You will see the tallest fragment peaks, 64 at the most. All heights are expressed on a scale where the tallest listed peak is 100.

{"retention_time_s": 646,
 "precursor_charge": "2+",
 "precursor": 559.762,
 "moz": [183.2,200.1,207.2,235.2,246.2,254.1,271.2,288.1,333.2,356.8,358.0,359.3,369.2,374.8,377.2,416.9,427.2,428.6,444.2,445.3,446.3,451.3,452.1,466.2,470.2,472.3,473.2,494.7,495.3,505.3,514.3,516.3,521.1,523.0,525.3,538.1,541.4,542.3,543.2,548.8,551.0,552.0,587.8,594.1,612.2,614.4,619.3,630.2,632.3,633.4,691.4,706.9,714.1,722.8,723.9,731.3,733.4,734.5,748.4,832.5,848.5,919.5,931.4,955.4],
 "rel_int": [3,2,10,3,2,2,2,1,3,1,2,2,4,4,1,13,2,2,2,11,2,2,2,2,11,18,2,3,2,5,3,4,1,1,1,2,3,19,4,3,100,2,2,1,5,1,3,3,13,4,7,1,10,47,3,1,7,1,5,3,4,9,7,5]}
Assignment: QAADTC(+57.02)PEVK
Confidence: 99%
Mods: carbamidomethylation on C6
Calculated mass: 1117.5074 Da
Explained intensity: 46%
Cleavages seen: 6 of 9
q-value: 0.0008
Measured neutral mass: 1117.509 Da
Annotated peaks: [(551.0, "parent-18^2+"), (472.3, "y4"), (632.3, "y5"), (470.2, "b5-17"), (919.5, "y8"), (733.4, "y6"), (955.4, "b9-17"), (369.2, "b4-17"), (633.4, "y5 isotope"), (848.5, "y7"), (630.2, "b6-17"), (183.2, "b2-17"), (619.3, "a6"), (246.2, "y2"), (473.2, "y4 isotope"), (734.5, "y6 isotope")]

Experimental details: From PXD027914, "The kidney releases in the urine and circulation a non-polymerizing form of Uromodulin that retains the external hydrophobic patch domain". The biological source of the sample is Homo sapiens. Conditions of this sample: method: Orbitrap Fusion Lumos, trypsin digest, CID. Proteolytic enzyme: trypsin. These are CID spectra. Fragment tolerance: 0.5 m/z.